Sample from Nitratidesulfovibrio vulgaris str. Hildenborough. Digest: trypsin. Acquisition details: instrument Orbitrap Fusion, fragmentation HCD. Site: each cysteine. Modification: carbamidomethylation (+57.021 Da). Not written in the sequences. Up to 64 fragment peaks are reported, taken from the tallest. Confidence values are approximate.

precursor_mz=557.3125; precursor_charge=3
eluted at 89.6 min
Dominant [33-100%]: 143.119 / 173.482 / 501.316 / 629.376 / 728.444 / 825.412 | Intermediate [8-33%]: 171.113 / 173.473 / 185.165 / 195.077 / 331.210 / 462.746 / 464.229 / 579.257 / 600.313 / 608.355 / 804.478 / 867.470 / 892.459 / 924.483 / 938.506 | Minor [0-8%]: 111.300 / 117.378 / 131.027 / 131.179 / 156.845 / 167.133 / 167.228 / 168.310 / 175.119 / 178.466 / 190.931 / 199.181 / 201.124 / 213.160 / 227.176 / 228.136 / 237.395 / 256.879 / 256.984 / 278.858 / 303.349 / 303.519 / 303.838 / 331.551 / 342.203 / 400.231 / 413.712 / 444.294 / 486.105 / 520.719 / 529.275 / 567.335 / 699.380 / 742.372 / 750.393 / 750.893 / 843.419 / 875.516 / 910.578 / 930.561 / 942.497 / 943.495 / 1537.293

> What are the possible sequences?
LGGNSLAETVVAGGIVGR (99%)

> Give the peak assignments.
y1	175.119
y3	331.210
y4	444.294
y5	501.316
y7	629.376
y8	728.444
b2	171.113
b3	228.136
b8	742.372
b9	843.419
b10	942.497
b9-H2O	825.412
b10-H2O	924.483
a2	143.119
int. IV-CO	185.165
int. SL	201.124
int. IV	213.160

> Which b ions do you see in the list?
b2, b3, b8, b9 and b10.

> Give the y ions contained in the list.
y1, y3, y4, y5, y7 and y8.

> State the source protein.
succinate dehydrogenase (fdrA, Q726C9), residues 406 to 423.

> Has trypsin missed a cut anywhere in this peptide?
None.